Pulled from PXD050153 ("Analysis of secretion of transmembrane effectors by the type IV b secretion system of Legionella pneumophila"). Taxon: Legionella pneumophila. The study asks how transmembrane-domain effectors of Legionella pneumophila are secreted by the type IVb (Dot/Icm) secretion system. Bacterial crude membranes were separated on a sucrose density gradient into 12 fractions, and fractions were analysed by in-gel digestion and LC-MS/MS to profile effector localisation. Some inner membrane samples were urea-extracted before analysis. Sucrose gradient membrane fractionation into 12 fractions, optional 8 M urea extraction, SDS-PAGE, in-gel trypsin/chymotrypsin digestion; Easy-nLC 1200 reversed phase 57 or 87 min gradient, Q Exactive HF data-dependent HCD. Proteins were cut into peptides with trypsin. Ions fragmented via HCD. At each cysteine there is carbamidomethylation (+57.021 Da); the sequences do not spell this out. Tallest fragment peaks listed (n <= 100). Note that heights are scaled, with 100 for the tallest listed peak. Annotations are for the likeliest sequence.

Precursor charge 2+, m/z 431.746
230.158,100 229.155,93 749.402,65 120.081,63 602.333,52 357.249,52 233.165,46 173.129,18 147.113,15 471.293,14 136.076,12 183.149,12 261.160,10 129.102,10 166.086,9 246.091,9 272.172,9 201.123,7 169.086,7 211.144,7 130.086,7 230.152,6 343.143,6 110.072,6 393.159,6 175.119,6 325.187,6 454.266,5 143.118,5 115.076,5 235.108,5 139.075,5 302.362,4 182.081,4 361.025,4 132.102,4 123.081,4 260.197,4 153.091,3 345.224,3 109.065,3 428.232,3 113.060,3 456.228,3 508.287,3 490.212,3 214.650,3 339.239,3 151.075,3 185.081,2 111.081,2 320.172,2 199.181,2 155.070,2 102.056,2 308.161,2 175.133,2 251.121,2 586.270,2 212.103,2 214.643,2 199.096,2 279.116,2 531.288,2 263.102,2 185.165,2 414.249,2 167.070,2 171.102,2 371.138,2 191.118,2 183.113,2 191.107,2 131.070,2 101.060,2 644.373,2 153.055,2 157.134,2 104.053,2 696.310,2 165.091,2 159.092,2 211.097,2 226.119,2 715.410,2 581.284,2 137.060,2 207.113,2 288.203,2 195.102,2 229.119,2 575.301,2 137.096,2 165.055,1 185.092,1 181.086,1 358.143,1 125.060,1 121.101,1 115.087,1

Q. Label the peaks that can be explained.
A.
- y6, 749.402
- imm(F), 120.081
- y5, 602.333
- y3, 357.249
- a2, 233.165
- y1, 147.113
- y4, 471.293
- int PI-CO, 183.149
- b2, 261.160
- y1-H2O, 129.102
- int MN, 246.091
- int PI, 211.144
- y1-NH3, 130.086
- int MNP, 343.143
- int FMN, 393.159
- int NPI, 325.187
- y4-NH3, 454.266
- y2, 260.197
- int MNPI, 456.228
- int FMNP, 490.212
- y3-H2O, 339.239
- int FM-CO, 251.121
- b5-NH3, 586.270
- int NP, 212.103
- int FM, 279.116
- imm(M), 104.053

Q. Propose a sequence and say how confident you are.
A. IFMNPIK
Probability correct: 0.99

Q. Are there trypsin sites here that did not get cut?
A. No, none.

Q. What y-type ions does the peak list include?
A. y1, y2, y3, y4, y5 and y6.

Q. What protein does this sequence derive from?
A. Multidrug efflux protein (C3928_04325, A0A2S6F1F0), residues 186 to 192 (not unique: other genes encoding it, 1).